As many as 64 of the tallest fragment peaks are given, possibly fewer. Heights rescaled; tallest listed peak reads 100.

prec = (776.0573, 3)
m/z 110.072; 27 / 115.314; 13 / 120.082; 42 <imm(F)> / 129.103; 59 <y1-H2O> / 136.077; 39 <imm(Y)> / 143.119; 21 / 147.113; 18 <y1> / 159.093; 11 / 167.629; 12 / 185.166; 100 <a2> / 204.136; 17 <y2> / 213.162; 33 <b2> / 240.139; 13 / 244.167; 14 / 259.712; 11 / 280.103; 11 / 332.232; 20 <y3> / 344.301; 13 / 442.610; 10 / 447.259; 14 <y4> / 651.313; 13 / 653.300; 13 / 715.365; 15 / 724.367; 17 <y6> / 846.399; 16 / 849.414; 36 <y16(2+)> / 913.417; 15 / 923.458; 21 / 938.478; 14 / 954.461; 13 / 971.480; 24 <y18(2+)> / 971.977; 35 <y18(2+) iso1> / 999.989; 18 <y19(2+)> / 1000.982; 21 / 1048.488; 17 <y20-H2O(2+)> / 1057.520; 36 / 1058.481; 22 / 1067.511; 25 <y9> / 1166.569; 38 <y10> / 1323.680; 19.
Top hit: VIDGPFGGFNGVVEDVNYDKGK (99%)
Chemical formula: C105H156N26O34 | Matched intensity: 60% | Bond coverage: 11 of 21 | Protein match: Transcription termination/antitermination protein NusG (nusG, A0A4P6HJ88) | Stretches of unproven order: V1-I2, P5-F6, G7-V12, E14-V16, N17-Y18

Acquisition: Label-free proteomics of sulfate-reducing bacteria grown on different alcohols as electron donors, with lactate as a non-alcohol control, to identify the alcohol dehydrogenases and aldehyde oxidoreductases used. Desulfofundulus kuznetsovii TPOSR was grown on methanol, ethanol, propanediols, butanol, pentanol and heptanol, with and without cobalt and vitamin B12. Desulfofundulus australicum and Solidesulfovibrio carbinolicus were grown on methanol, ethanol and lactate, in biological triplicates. Digestion of the proteins employed trypsin. The measurements used Orbitrap Exploris 480 as the mass spectrometer and HCD for fragmentation.